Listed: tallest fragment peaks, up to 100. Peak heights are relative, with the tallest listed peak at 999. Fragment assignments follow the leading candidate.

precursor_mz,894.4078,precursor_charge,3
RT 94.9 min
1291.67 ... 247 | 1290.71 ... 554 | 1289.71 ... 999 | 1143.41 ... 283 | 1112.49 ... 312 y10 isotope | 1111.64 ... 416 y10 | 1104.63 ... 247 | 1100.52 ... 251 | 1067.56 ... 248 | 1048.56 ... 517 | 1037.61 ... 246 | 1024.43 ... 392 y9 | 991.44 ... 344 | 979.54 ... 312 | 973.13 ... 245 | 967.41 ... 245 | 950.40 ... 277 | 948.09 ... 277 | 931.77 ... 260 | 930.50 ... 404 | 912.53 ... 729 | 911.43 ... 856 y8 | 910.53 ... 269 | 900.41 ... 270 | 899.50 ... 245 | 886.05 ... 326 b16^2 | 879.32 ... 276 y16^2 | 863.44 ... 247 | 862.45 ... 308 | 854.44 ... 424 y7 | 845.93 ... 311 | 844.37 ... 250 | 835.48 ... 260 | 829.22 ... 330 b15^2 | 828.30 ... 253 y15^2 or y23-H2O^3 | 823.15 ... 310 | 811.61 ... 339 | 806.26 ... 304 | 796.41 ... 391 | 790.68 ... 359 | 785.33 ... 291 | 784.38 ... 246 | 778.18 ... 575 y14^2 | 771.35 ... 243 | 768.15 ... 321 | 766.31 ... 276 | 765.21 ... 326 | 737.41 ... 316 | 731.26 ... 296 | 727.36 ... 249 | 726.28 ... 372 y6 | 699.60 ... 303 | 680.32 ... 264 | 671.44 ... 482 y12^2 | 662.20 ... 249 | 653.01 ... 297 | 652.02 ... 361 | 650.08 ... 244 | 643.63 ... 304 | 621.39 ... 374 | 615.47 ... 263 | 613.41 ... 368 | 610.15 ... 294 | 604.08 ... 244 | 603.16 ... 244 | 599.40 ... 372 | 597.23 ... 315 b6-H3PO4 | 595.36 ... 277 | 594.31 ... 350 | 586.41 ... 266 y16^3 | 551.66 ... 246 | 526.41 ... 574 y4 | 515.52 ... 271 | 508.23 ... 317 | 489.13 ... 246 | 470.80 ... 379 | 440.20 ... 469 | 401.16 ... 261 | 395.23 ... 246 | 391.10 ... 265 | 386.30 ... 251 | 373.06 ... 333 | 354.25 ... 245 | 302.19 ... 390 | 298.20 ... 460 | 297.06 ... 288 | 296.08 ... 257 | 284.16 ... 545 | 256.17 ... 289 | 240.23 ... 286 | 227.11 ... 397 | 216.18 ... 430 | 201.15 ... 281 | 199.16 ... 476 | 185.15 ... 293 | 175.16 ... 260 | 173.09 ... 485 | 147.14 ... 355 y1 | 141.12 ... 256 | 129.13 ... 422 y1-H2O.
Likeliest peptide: T(ph)EPSEAETTTVNTESLGQAEHEIK - 0.35 or TEPS(ph)EAETTTVNTESLGQAEHEIK - 0.30 or TEPSEAET(ph)TTVNTESLGQAEHEIK - 0.15 or TEPSEAETT(ph)TVNTESLGQAEHEIK - 0.05
Neutral mass: 2680.202 Da

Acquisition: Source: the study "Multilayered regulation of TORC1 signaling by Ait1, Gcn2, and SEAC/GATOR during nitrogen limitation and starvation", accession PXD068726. The origin of the sample is Saccharomyces cerevisiae. The protein sample was treated with trypsin for digestion. Analysis was carried out on Orbitrap Fusion Lumos. Low-resolution MS/MS; allow 0.5 m/z on fragment masses.